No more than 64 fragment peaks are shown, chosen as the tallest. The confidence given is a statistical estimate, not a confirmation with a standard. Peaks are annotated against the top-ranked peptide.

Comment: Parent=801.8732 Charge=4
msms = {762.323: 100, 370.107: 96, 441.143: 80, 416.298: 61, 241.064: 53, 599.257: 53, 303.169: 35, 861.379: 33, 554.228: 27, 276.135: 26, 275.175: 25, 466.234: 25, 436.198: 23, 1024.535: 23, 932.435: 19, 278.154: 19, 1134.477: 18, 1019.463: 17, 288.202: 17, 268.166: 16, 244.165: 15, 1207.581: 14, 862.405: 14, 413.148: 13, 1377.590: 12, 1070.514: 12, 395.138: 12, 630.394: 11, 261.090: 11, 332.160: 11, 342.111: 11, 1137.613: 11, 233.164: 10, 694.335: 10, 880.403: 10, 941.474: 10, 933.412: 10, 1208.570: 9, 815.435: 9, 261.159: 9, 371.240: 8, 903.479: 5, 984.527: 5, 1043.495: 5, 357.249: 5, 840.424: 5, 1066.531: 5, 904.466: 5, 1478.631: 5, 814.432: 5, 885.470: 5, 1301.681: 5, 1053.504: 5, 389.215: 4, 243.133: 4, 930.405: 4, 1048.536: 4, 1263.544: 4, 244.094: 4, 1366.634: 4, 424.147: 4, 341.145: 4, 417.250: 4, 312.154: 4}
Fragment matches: 268.166 is b3-H2O | 436.198 is y3 | 599.257 is y4 | 762.323 is y5 | 814.432 is b9-H2O | 861.379 is y6 | 885.470 is b10-H2O | 903.479 is b10 | 932.435 is y7 | 1019.463 is y8 | 1048.536 is b11-H2O | 1066.531 is b11 | 1134.477 is y9 | 1263.544 is y10 | 1377.590 is y11 | 1478.631 is y12
Shortlist:
- LTAVTSASTAYMELSSLTNEDSAVYYC[Carbamidomethyl]TR 0.90
Formula: C136H214N34O51S2
Precursor mass error: -0.1 ppm
Intensity explained: 29%
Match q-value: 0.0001
Protein's organism: Mus musculus
Stretches of unproven order: L1-A10, M12-L17, C27-R29

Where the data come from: The material is from Mus musculus. Recorded for this sample: material: whole brain lysate immunoprecipitate; treatment: anti-Gαo IP, GDP; dose: 100 µM nucleotide; extract: gel plug in-gel tryptic digest. The digestion used trypsin. The instrument used was Q Exactive Plus.